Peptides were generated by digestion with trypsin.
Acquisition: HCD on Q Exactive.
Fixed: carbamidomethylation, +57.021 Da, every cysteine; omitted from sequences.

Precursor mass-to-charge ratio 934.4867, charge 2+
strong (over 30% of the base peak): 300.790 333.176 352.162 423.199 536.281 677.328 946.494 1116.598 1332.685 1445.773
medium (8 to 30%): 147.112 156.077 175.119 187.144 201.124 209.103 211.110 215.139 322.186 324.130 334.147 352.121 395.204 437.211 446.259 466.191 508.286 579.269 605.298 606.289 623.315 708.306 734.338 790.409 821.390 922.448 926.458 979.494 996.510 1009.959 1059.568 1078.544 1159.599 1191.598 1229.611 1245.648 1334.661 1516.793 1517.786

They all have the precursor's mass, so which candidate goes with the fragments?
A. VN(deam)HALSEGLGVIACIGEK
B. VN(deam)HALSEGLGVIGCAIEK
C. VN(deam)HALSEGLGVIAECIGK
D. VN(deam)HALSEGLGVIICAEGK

Best fit: A

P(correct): 95%
Annotation:
423.20,b4
352.16,b3
1332.69,y13
536.28,b5
1445.77,y14
333.18,y3
677.33,y6
946.49,y9
1116.60,y11
209.10,HA internal
790.41,y7
606.29,y5
147.11,y1
1245.65,y12
395.20,a4
1078.54,b11
334.15,b3-H2O
922.45,b9
1517.79,b15-H2O
623.32,b6
324.13,N(deam)HA internal
1516.79,y15
322.19,HAL internal
979.49,b10
605.30,b6-H2O
734.34,b7-H2O
446.26,y4
201.12,LS internal
1059.57,y10
508.29,a5
437.21,N(deam)HAL internal